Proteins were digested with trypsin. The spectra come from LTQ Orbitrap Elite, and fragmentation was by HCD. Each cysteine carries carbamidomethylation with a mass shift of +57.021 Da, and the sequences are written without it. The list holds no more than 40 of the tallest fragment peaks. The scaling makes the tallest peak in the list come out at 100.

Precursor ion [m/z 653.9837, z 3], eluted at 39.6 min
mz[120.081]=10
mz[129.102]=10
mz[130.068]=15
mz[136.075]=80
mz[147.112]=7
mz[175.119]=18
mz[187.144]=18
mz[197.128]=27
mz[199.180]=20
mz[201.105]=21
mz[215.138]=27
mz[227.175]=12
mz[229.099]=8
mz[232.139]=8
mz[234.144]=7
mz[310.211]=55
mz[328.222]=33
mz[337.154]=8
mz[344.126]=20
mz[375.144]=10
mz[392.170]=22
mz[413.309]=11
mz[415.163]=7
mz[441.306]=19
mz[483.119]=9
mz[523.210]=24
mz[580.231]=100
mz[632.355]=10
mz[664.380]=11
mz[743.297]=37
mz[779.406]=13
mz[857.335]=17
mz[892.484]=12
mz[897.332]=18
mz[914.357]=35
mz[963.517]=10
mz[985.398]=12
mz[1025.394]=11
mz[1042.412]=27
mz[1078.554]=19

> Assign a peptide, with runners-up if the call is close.
ITLIIGGSYGAGNYGMCGR, 99%

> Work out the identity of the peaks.
y1 175.119 | y2 232.139 | y3 392.170 | y4 523.210 | y5 580.231 | y6 743.297 | y7 857.335 | y8 914.357 | y9 985.398 | y10 1042.412 | b2 215.138 | b3 328.222 | b4 441.306 | y3-NH3 375.144 | y8-NH3 897.332 | y10-NH3 1025.394 | b2-H2O 197.128 | b3-H2O 310.211 | a2 187.144 | a4 413.309 | int(LI-CO) 199.180 | int(LI) 227.175 | immonium Y 136.075

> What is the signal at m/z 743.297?
The annotation at m/z 743.297 is y6, which stands for the last 6 residues (YGMCGR), charge 1+.

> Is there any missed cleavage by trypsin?
None were missed.

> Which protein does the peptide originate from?
Methylcrotonoyl-CoA carboxylase beta chain, mitochondrial (MCCC2, Q9HCC0), residues 437 to 455.

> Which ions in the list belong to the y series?
y1, y2, y3, y4, y5, y6, y7, y8, y9 and y10.